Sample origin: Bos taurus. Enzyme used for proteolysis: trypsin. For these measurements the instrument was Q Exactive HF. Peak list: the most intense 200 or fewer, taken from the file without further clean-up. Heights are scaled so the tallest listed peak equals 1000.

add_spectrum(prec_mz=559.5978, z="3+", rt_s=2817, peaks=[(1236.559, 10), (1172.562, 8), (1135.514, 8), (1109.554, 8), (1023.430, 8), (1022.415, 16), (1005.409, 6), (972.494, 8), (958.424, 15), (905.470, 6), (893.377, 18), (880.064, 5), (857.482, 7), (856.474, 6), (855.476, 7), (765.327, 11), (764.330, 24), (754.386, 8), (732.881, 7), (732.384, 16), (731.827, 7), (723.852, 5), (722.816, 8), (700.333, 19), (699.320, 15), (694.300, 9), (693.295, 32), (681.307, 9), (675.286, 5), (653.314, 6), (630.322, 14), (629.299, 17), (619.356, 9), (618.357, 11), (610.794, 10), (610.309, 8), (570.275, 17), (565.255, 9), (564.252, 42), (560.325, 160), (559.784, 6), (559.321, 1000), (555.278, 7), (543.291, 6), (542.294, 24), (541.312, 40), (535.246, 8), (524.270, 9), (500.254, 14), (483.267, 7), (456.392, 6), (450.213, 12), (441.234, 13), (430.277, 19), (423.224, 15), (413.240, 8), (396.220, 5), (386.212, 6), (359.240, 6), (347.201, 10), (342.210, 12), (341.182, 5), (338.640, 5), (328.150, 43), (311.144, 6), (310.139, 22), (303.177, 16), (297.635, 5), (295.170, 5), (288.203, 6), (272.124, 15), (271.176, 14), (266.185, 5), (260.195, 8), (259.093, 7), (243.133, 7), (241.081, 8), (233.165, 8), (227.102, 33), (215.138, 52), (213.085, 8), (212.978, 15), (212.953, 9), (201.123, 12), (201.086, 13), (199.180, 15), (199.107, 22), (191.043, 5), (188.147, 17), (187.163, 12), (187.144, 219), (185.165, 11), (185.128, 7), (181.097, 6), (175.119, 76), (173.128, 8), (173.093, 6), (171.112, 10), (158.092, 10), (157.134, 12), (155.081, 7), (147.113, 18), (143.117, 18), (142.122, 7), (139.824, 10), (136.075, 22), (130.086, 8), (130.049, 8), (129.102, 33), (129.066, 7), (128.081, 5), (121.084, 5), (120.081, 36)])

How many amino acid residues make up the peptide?
14 residues in total.

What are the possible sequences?
TLPETIEEAENM(ox)QR 0.99

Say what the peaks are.
158.09 y_1-NH3; 175.12 y_1; 187.14 a_2; 188.15 a_2 iso1; 215.14 b_2; 303.18 y_2; 310.14 int(PET-H2O); 311.14 int(PET-H2O) iso1; 328.15 int(PET); 338.64 y_5-NH3^2+; 386.21 y_3-CH4SO; 413.24 a_4; 423.22 b_4-H2O; 441.23 b_4; 450.21 y_3; 500.25 y_4-CH4SO; 524.27 b_5-H2O; 564.25 y_4; 565.26 y_4 iso1; 570.28 int(PETIE); 629.30 y_5-CH4SO; 675.29 y_5-H2O; 693.30 y_5; 694.30 y_5 iso1; 699.32 int(PETIEE); 700.33 y_6-CH4SO; 722.82 y_12-H2O^2+; 731.83 y_12^2+; 764.33 y_6; 893.38 y_7; 958.42 y_8-CH4SO; 1022.42 y_8; 1135.51 y_9; 1236.56 y_10

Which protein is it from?
Solute carrier family 22 member 2 (SLC22A2, E1BHW6), residues 515 to 528.

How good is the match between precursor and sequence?
Theoretical m/z 559.5980; mass error -0.4 ppm.

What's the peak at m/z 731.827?
m/z 731.827 is y_12^2+: the last 12 residues (PETIEEAENMQR), charge 2+.

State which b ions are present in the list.
b2 and b4.